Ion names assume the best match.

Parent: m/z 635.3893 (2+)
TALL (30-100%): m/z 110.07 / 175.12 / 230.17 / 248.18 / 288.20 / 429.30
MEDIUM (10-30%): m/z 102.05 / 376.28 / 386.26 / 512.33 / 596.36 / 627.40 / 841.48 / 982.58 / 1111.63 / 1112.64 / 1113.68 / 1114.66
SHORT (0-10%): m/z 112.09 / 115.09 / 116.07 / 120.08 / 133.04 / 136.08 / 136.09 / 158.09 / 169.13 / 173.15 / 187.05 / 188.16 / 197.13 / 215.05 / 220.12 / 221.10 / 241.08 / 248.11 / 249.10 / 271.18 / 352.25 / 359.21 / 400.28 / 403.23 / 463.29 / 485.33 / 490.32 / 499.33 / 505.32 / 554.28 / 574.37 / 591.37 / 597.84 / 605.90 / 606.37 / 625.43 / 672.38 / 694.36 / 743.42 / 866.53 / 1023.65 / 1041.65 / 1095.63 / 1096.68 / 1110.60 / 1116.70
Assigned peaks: 102.05 = E immonium, 112.09 = R-NH3 immonium, 158.09 = y1-NH3+, 175.12 = y1+, 230.17 = tag ion, 271.18 = y2-NH3+, 288.20 = y2+, 403.23 = y3+, 429.30 = b2+, 554.28 = internal PVLED, 841.48 = y7+, 982.58 = b7+
Ranking:
* AK[TMT6plex]PVLEDLR (prob. 99%)
PTMs: a TMT 6/10/11-plex tag on K2
Molecular formula: C54[13C]4H101N14[15N]O16
Calculated monoisotopic mass: 1268.7655 Da
Intensity explained: 44%
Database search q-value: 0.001
Organism: Bos taurus
Precursor neutral mass: 1268.764 Da
Residues the ladder does not order: A1-K2, P3-E6

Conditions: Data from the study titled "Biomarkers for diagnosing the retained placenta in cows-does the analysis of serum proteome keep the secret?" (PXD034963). The biological source of the sample is Bos taurus. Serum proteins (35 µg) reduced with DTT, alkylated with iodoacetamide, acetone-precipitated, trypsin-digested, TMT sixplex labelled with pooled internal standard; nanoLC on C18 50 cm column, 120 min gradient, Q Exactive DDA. Cleaved with trypsin. The experiment used Q Exactive as its mass spectrometer.